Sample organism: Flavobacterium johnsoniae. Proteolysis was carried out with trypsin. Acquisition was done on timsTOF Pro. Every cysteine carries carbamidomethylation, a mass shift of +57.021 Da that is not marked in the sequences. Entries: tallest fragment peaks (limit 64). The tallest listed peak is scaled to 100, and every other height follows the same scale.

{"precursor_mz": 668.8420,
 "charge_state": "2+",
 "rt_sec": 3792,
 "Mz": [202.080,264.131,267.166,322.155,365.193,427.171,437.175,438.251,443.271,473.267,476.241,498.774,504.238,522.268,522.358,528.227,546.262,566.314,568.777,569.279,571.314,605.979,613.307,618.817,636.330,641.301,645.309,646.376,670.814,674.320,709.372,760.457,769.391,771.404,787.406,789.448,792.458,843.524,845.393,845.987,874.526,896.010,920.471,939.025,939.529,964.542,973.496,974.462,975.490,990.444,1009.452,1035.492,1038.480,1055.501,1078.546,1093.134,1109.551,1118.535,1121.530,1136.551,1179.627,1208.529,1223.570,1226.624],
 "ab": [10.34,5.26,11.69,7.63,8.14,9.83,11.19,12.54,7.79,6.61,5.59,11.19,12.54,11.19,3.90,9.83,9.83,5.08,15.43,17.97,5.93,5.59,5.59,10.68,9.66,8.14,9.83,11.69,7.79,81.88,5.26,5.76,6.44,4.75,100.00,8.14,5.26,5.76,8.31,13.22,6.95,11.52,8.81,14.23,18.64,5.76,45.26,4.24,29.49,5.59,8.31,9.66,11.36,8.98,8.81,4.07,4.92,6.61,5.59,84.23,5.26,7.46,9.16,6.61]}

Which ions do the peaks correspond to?
546.26,y4+
568.78,y8++
569.28,y8++ isotope
674.32,y5+
769.39,y6-H2O+
787.41,y6+
973.50,y7+
1035.49,b8-H2O+
1118.54,y8-H2O+
1136.55,y8+

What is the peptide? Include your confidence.
TVYWLQDFHK
Assignment confidence: 99%
Lower-ranked matches: none close

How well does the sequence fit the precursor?
A theoretical m/z of 668.8379 puts the error at +6.2 ppm.

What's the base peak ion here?
The ion observed at m/z 787.406 is y6+. It represents the last 6 residues (LQDFHK), charge 1+.

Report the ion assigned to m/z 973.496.
m/z 973.496 = y7+; the last 7 residues (WLQDFHK), charge 1+.

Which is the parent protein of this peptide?
Xaa-Pro aminopeptidase (BKM63_04625, A0A1J7CPI7), residues 110 to 119 (other genes whose proteins hold it: 1).